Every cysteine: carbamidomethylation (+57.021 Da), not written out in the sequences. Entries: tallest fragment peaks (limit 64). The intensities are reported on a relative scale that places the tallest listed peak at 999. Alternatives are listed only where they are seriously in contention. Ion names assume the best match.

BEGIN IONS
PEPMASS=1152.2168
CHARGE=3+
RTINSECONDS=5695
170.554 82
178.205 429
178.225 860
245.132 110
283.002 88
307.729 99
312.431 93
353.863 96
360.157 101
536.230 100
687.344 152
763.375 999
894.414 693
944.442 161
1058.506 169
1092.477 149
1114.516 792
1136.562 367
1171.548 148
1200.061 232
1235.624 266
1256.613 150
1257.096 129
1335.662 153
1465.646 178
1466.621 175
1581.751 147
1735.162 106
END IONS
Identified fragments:
* 763.375 = y7
* 894.414 = y8
* 1136.562 = y9
* 1235.624 = y10
* 1581.751 = y13
* 1114.516 = y18 2+
* 245.132 = b2
* 360.157 = b3
* 687.344 = b6
* 944.442 = b8
Ranking: {"LMDLDVEQLGIPEQEYSCVVK[+114.0429]MPSGEFAR": 0.90}
Formula: C149H236N38O50S3; Theoretical neutral mass: 3453.6255 Da; Error: +0.9 ppm; Explained intensity: 52%; Backbone bonds with an ion: 10 of 28; From protein: Proliferating cell nuclear antigen (PCNA, P12004); Protein positions: 118-146; Precursor neutral mass: 3453.629 Da

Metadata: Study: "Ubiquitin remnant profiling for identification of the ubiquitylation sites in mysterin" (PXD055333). Sample organism: Homo sapiens. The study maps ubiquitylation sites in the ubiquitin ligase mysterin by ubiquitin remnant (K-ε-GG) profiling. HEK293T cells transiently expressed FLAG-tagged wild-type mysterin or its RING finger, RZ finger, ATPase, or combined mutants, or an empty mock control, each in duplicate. Proteolysis was carried out with trypsin. Tandem mass spectra were obtained on Orbitrap Fusion Lumos by means of HCD fragmentation.